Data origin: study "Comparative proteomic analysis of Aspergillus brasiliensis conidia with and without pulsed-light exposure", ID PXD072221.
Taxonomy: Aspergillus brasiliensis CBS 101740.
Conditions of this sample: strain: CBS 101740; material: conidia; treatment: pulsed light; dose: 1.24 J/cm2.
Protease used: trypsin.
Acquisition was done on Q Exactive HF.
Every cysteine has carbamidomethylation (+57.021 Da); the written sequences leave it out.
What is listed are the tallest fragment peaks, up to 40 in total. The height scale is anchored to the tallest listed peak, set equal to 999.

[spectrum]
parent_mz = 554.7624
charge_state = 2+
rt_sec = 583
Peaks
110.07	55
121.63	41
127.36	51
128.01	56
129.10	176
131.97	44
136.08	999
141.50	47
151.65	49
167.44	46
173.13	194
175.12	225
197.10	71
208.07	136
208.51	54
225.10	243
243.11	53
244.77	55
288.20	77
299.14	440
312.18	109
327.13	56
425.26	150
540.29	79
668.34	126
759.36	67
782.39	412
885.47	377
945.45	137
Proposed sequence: YYNQDIHR - 0.99
Modifications: none; Chemical formula: C49H69N15O15; Calculated monoisotopic mass: 1107.5098 Da; Matched intensity: 61%; Bonds covered: 7 of 7; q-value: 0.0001; Protein: PABS domain-containing protein (ASPBRDRAFT_194500, A0A1L9UP84); Organism: Aspergillus brasiliensis; Residues the ladder does not order: none
Explained peaks: Imm-H 110.07; Imm-Y 136.08; y1 175.12; NQ internal 243.11; a2 299.14; y2 312.18; b2 327.13; y3 425.26; y4 540.29; y5 668.34; y6 782.39; y7 945.45